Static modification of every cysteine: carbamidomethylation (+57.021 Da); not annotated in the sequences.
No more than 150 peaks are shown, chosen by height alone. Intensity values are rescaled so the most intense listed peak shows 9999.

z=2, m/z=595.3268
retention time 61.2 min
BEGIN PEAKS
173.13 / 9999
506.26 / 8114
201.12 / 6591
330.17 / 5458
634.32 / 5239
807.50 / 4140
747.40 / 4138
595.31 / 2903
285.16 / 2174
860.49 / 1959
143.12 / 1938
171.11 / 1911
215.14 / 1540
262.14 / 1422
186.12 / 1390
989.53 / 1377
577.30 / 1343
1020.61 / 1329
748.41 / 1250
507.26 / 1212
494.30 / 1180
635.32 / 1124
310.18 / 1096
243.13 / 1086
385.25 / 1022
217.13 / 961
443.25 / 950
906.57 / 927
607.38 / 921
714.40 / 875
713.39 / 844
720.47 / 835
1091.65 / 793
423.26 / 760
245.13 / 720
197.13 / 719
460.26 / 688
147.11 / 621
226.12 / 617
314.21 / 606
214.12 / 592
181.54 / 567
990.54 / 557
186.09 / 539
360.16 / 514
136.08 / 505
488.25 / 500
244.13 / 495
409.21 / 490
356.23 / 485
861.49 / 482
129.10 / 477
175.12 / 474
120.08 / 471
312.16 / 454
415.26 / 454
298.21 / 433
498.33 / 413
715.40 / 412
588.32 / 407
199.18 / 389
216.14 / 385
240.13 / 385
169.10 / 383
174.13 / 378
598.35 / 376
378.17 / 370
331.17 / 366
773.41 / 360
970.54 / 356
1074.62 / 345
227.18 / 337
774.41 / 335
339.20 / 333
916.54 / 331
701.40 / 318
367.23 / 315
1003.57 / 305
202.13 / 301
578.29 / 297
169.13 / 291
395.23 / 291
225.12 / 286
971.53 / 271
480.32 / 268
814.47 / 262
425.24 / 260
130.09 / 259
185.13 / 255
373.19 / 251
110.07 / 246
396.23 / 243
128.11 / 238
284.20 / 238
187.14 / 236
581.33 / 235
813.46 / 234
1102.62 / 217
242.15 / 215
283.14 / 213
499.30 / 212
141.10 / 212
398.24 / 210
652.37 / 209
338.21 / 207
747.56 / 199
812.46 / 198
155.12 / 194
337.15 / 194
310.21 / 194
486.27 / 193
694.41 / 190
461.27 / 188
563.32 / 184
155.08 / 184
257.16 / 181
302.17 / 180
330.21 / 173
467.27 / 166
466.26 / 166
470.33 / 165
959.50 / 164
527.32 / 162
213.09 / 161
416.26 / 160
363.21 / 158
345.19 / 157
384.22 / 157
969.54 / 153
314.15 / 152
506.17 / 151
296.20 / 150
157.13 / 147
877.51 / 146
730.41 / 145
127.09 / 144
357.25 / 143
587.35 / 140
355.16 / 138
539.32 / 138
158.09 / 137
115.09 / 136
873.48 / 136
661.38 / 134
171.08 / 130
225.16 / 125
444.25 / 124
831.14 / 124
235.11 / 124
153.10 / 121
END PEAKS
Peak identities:
- immonium F, 120.08
- y(1)-H2O, 129.10
- y(1)-NH3, 130.09
- internal-AP-CO, 141.10
- internal-IG-CO, 143.12
- y(1), 147.11
- internal-AP, 169.10
- internal-IG, 171.11
- a(2), 173.13
- a(2) isotope, 174.13
- internal-II-CO, 199.18
- b(2), 201.12
- b(2) isotope, 202.13
- internal-LE-CO, 215.14
- internal-PF-CO, 217.13
- internal-LE-H2O, 225.12
- internal-GAP, 226.12
- internal-II, 227.18
- internal-IGA, 242.15
- internal-LE, 243.13
- y(2)-H2O, 244.13
- internal-PF, 245.13
- y(2), 262.14
- internal-IIG, 284.20
- a(3), 302.17
- b(3)-H2O, 312.16
- b(3), 330.17
- b(3) isotope, 331.17
- internal-IGAP, 339.20
- internal-PFS[Formyl], 360.16
- internal-GAPF, 373.19
- y(3), 409.21
- a(4), 415.26
- a(4) isotope, 416.26
- b(4)-H2O, 425.24
- b(4), 443.25
- b(4) isotope, 444.25
- y(4)-H2O, 488.25
- y(4), 506.26
- y(4) isotope, 507.26
- y(5), 577.30
- y(6), 634.32
- y(6) isotope, 635.32
- y(7), 747.40
- y(7) isotope, 748.41
- y(8), 860.49
- y(8) isotope, 861.49
- y(9), 989.53
- y(9) isotope, 990.54
- y(10), 1102.62
Candidates:
* SLEIIGAPFS[Formyl]K (0.90)
Molecular formula: C55H88N12O17; Monoisotopic mass: 1188.6390 Da; Precursor error: +0.0 ppm; Bond coverage: 10 of 10; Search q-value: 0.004; Neutral mass: 1188.639 Da; Residues whose order the peaks leave open: none

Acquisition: The biological source of the sample is Mus musculus. Experimental condition: material: liver extracellular matrix scaffold; genotype: wild type (Mfap2+/+ littermate); treatment: carbon tetrachloride (CCl4) injection; time: 8 weeks of CCl4; extract: decellularized insoluble matrix, in-solution digest. The peptides result from digestion with trypsin. Instrument = LTQ Orbitrap Elite; fragmentation = HCD.